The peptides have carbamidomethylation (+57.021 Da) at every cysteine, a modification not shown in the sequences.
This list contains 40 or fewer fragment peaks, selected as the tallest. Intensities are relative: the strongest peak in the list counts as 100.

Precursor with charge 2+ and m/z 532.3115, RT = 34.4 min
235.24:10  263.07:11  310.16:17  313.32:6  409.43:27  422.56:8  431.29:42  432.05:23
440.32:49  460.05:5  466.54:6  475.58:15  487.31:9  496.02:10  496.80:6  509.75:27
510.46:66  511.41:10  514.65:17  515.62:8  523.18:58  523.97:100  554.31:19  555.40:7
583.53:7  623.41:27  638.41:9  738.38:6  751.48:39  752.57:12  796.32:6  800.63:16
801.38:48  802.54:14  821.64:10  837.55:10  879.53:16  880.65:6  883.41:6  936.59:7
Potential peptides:
  LAQQLTVER(+6.02) | 99%
Modified residues: a heavy SILAC label on R9
Formula: C39[13C]6H80N14O15
Calculated mass: 1062.6129 Da
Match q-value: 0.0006
From protein: Protein Noxp20 (Fam114a1, Q9D281)
Position in protein: 278-286
Precursor neutral mass: 1062.608 Da
Residues the ladder does not order: L1-A2
Interpreted peaks: 310.16 is y2; 313.32 is b3; 409.43 is y3; 431.29 is y7-H2O(2+); 440.32 is y7(2+); 510.46 is y4; 511.41 is y4 isotope; 523.18 is parent-H2O(2+); 554.31 is b5; 555.40 is b5 isotope; 623.41 is y5; 638.41 is b6-NH3; 751.48 is y6; 752.57 is y6 isotope; 879.53 is y7; 880.65 is y7 isotope; 883.41 is b8

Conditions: The sample material stems from Mus musculus. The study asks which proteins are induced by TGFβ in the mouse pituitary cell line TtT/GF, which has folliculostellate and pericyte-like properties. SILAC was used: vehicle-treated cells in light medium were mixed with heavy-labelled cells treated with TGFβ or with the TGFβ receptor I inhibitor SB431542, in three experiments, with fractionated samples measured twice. Experimental condition: strain: TtT/GF; material: cultured cells; silac mix: vehicle (light) and TGFβ (heavy); fraction: fraction 11. Protease for the digest: trypsin. Analysis was carried out on LTQ Orbitrap. MS2 resolution: low (0.5 m/z tolerance).